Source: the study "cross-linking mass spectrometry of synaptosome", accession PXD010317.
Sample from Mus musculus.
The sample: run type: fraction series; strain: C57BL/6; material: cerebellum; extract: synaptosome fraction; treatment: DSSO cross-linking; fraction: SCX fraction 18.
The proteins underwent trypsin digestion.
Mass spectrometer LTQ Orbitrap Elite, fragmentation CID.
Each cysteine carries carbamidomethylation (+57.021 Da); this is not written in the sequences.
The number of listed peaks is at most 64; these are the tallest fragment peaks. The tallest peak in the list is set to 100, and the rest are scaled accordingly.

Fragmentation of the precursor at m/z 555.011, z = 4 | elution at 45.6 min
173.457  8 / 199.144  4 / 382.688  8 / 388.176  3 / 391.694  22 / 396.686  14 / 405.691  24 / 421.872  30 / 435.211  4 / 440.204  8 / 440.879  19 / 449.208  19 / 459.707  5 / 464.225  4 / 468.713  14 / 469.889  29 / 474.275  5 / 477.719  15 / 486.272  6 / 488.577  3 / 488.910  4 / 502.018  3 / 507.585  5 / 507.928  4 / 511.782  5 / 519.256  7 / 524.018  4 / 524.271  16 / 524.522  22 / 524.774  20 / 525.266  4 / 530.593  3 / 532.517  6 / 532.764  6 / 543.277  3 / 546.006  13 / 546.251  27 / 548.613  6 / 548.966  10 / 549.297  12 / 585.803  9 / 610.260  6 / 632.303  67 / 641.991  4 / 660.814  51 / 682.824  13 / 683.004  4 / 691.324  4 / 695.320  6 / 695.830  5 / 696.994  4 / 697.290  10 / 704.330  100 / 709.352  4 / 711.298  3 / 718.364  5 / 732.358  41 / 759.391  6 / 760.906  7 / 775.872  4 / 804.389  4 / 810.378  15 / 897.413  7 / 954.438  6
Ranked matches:
- AGQHSESLSGPEGDSYSGARPK: 90%
Calculated mass: 2216.0094 Da | From protein: G-protein signalling modulator 1 (AGS3-like, C. elegans) (Gpsm1, A2AIV3) | Position in protein: 6-27 | Measured neutral mass: 2216.015 Da
Fragment annotation:
173.457  8 = unknown / 199.144  4 = unknown / 382.688  8 = unknown / 388.176  3 = unknown / 391.694  22 = unknown / 396.686  14 = b8-H2O++ / 405.691  24 = b8++ / 421.872  30 = y12+++ / 435.211  4 = unknown / 440.204  8 = b9-H2O++ / 440.879  19 = y13+++ / 449.208  19 = b9++ / 459.707  5 = unknown / 464.225  4 = unknown / 468.713  14 = b10-H2O++ / 469.889  29 = y14+++ / 474.275  5 = unknown / 477.719  15 = b10++ / 486.272  6 = unknown / 488.577  3 = unknown / 488.910  4 = unknown / 502.018  3 = unknown / 507.585  5 = y15+++ / 507.928  4 = unknown / 511.782  5 = unknown / 519.256  7 = y10++ / 524.018  4 = unknown / 524.271  16 = unknown / 524.522  22 = unknown / 524.774  20 = unknown / 525.266  4 = unknown / 530.593  3 = unknown / 532.517  6 = unknown / 532.764  6 = unknown / 543.277  3 = unknown / 546.006  13 = unknown / 546.251  27 = unknown / 548.613  6 = unknown / 548.966  10 = unknown / 549.297  12 = unknown / 585.803  9 = unknown / 610.260  6 = b6 / 632.303  67 = y12++ / 641.991  4 = unknown / 660.814  51 = y13++ / 682.824  13 = unknown / 683.004  4 = unknown / 691.324  4 = unknown / 695.320  6 = y14-H2O++ / 695.830  5 = unknown / 696.994  4 = y20+++ / 697.290  10 = b7 / 704.330  100 = y14++ / 709.352  4 = unknown / 711.298  3 = b15-H2O++ / 718.364  5 = unknown / 732.358  41 = unknown / 759.391  6 = unknown / 760.906  7 = unknown / 775.872  4 = unknown / 804.389  4 = y16++ / 810.378  15 = b8 / 897.413  7 = b9 / 954.438  6 = b10